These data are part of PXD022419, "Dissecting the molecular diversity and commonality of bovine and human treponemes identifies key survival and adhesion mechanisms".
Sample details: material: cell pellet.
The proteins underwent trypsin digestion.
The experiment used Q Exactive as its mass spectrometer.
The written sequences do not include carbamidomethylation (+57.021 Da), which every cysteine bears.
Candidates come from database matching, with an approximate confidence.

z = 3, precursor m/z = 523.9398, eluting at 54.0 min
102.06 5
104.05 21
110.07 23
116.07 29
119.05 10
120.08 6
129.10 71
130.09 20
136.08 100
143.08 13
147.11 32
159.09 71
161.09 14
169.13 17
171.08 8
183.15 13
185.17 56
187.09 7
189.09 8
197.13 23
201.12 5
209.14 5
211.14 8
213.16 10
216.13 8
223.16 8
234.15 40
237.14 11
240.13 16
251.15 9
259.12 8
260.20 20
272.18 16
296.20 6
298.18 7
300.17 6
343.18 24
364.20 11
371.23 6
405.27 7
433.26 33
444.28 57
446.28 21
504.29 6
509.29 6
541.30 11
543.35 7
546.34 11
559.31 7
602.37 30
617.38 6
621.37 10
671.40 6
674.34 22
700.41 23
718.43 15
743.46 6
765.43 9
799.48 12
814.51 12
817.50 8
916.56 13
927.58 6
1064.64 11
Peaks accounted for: 147.11 y(1), 260.20 y(2), 446.28 y(3), 602.37 y(5), 765.43 y(6), 189.09 b(2), 559.31 b(5), 674.34 b(6), 129.10 y(1)-H2O, 130.09 y(1)-NH3, 171.08 b(2)-H2O, 541.30 b(5)-H2O, 161.09 a(2), 343.18 int. GVW, 371.23 int. EKL, 102.06 E immonium, 104.05 M immonium, 136.08 Y immonium, 159.09 W immonium
Leading candidate: STEKLDMYGVWLK
Estimated confidence: very high, 99%
Modifications: none
Backbone bonds with an ion: 8 of 12
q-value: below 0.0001
From protein: Uncharacterized protein (HMPREF9195_01592, A0AA87TG80)
Location: 21-33
Neutral mass: 1568.798 Da
Looks chimeric with: VLPVVHIATVVPISK, 3+, precursor 524.67. Ions: 213.16 b(2), 234.15 y(2), 444.28 y(4), 543.35 y(5), 743.46 y(7), 814.51 y(8), 927.58 y(9), 1064.64 y(10)